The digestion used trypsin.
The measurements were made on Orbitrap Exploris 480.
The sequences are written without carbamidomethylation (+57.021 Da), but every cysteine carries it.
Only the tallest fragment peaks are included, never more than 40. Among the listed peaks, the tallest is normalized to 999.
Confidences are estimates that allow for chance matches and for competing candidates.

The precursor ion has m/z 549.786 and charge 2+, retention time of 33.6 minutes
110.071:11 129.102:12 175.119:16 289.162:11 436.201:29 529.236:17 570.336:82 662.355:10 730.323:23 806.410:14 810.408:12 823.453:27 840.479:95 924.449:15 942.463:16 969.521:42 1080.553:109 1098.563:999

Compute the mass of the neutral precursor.
M = (m/z − 1.00728) × 2 = 1097.557 Da.

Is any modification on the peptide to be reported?
Nope.

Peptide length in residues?
Peptide length = 10 residues.

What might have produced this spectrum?
EENRPAIGGR (prob. 99%)

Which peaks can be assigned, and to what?
175.119 = y1 | 289.162 = y3 | 529.236 = b4 | 570.336 = y6 | 810.408 = b7 | 823.453 = y8-NH3 | 840.479 = y8 | 924.449 = b9 | 969.521 = y9 | 1098.563 = precursor